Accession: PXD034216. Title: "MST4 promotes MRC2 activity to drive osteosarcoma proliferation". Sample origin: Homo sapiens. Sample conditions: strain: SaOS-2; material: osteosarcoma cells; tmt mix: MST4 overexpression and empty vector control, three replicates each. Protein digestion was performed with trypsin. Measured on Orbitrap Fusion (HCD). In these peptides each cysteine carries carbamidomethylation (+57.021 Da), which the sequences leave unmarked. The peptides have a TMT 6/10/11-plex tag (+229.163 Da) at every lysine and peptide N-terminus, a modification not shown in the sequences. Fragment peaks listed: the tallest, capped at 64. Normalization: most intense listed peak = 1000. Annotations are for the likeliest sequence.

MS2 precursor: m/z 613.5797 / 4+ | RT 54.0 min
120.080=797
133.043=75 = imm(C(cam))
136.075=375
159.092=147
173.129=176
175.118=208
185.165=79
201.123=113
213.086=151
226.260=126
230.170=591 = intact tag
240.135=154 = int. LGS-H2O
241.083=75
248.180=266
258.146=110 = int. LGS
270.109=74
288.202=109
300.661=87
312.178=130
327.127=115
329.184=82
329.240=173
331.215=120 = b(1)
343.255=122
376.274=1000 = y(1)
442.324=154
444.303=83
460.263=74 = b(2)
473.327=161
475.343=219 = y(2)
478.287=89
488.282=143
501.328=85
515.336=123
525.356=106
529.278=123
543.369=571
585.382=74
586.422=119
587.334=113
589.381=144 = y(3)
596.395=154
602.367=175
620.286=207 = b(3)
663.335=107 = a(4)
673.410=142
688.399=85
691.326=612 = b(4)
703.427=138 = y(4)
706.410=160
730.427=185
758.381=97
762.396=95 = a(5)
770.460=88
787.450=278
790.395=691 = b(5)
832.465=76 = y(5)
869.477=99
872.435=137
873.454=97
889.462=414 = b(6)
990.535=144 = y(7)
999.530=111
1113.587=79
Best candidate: TECAVVLGSLAMGTENNVK (99%)
PTMs: only the fixed ones | Share of listed intensity explained: 41% | Bonds covered: 12 of 18 | Organism: Homo sapiens | Precursor neutral mass: 2450.290 Da